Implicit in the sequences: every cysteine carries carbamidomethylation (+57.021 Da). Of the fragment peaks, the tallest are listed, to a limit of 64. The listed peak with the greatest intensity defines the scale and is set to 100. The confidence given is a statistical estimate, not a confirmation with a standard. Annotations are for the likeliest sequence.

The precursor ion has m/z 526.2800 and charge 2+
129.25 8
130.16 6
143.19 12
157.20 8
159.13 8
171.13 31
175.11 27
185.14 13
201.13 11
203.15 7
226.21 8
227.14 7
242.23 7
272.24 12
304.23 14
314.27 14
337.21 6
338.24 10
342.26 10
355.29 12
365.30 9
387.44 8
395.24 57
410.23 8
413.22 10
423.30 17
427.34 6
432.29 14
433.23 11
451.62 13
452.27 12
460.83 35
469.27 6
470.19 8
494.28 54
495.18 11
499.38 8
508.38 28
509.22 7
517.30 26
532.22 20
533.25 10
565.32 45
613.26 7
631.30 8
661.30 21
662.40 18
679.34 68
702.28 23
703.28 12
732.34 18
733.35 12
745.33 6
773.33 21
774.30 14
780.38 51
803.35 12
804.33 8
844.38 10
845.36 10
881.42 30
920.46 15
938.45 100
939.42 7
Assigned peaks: 175.11 is y1+ +R | 338.24 is y2+ +Y | 395.24 is y3+ +G | 494.28 is y4+ +V | 565.32 is y5+ +A | 679.34 is y6+ +N | 780.38 is y7+ +T | 881.42 is y8+ +T | 938.45 is y9+ +G | 171.13 is b2+ +IG | 272.24 is b3+ +T | 157.20 is y1-H2O+ | 920.46 is y9-H2O+ | 460.83 is y9-H2O++ | 355.29 is b4-H2O+ | 469.27 is b5-H2O+ | 470.19 is b5-NH3+ | 143.19 is a2+ | 517.30 is precursor-H2O++ | 495.18 is y4+ isotope | 939.42 is y9+ isotope
Proposed peptides:
1) IGTTNAVGYR	confident
Chemical formula: C45H74N14O15
Mass error: -0.3 ppm
Explained intensity: 56%
Backbone bonds with an ion: 9 of 9
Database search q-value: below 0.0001
Protein: Putative DNA-directed RNA polymerase beta subunit 5 (SPN3US_0241, G5DEY4)
Order not fixed by the main ion series: none

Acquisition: Sample organism: Salmonella phage SPN3US. Experimental condition: material: cells; medium: M9CA medium with glucose. Proteins were proteolysed with trypsin. The spectra were recorded on Orbitrap Fusion Lumos. Expect fragment mass errors of up to 0.5 m/z.